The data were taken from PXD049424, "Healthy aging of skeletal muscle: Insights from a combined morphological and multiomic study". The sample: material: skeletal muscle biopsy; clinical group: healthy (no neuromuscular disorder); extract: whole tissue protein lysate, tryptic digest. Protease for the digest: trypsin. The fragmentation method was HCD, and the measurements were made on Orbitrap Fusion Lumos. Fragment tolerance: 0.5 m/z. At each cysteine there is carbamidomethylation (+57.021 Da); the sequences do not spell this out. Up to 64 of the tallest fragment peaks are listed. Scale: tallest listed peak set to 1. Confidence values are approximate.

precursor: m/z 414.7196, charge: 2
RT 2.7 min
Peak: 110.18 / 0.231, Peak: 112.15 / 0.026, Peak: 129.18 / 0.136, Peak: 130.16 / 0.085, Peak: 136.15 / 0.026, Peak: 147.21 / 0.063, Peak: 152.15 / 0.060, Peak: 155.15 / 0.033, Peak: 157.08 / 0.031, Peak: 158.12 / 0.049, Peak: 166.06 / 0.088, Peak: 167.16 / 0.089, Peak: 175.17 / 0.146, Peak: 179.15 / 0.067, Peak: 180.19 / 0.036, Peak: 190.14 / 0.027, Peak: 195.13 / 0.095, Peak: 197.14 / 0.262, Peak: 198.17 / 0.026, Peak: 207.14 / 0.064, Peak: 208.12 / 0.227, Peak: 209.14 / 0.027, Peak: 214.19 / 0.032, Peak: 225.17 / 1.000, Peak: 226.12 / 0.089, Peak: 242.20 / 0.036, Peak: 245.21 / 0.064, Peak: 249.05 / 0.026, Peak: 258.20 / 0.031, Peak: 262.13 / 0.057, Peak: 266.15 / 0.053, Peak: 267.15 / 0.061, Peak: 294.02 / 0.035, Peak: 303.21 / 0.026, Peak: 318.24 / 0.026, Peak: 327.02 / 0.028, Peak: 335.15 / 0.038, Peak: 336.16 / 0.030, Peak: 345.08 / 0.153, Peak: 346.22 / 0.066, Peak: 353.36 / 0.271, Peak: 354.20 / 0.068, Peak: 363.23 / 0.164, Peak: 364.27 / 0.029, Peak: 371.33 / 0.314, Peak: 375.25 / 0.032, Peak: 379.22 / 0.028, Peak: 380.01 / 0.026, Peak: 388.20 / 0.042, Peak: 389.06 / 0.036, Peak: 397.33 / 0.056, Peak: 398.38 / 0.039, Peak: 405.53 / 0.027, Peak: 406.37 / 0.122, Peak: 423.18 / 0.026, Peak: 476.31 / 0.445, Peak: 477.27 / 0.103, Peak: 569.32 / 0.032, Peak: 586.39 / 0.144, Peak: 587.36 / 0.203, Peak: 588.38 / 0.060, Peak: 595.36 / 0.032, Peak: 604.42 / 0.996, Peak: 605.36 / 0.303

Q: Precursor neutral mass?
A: 827.425 Da, calculated as (m/z − 1.00728) × 2.

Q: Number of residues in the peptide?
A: 7 residues in total.

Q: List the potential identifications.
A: SHQITSR
Assignment confidence: 0.99
Not ruled out: none in contention

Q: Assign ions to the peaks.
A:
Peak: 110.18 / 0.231 immonium H, Peak: 112.15 / 0.026 none, Peak: 129.18 / 0.136 none, Peak: 130.16 / 0.085 none, Peak: 136.15 / 0.026 none, Peak: 147.21 / 0.063 none, Peak: 152.15 / 0.060 none, Peak: 155.15 / 0.033 none, Peak: 157.08 / 0.031 none, Peak: 158.12 / 0.049 y1-NH3, Peak: 166.06 / 0.088 none, Peak: 167.16 / 0.089 none, Peak: 175.17 / 0.146 y1, Peak: 179.15 / 0.067 none, Peak: 180.19 / 0.036 none, Peak: 190.14 / 0.027 none, Peak: 195.13 / 0.095 none, Peak: 197.14 / 0.262 a2, Peak: 198.17 / 0.026 none, Peak: 207.14 / 0.064 b2-H2O, Peak: 208.12 / 0.227 b2-NH3, Peak: 209.14 / 0.027 none, Peak: 214.19 / 0.032 none, Peak: 225.17 / 1.000 b2, Peak: 226.12 / 0.089 none, Peak: 242.20 / 0.036 none, Peak: 245.21 / 0.064 y2-NH3, Peak: 249.05 / 0.026 none, Peak: 258.20 / 0.031 none, Peak: 262.13 / 0.057 y2, Peak: 266.15 / 0.053 none, Peak: 267.15 / 0.061 none, Peak: 294.02 / 0.035 none, Peak: 303.21 / 0.026 none, Peak: 318.24 / 0.026 none, Peak: 327.02 / 0.028 none, Peak: 335.15 / 0.038 b3-H2O, Peak: 336.16 / 0.030 none, Peak: 345.08 / 0.153 none, Peak: 346.22 / 0.066 none, Peak: 353.36 / 0.271 none, Peak: 354.20 / 0.068 none, Peak: 363.23 / 0.164 y3, Peak: 364.27 / 0.029 y3 isotope, Peak: 371.33 / 0.314 y6++, Peak: 375.25 / 0.032 none, Peak: 379.22 / 0.028 none, Peak: 380.01 / 0.026 none, Peak: 388.20 / 0.042 none, Peak: 389.06 / 0.036 none, Peak: 397.33 / 0.056 none, Peak: 398.38 / 0.039 none, Peak: 405.53 / 0.027 none, Peak: 406.37 / 0.122 none, Peak: 423.18 / 0.026 none, Peak: 476.31 / 0.445 y4, Peak: 477.27 / 0.103 y4 isotope, Peak: 569.32 / 0.032 none, Peak: 586.39 / 0.144 y5-H2O, Peak: 587.36 / 0.203 y5-NH3, Peak: 588.38 / 0.060 y5-NH3 isotope, Peak: 595.36 / 0.032 none, Peak: 604.42 / 0.996 y5, Peak: 605.36 / 0.303 y5 isotope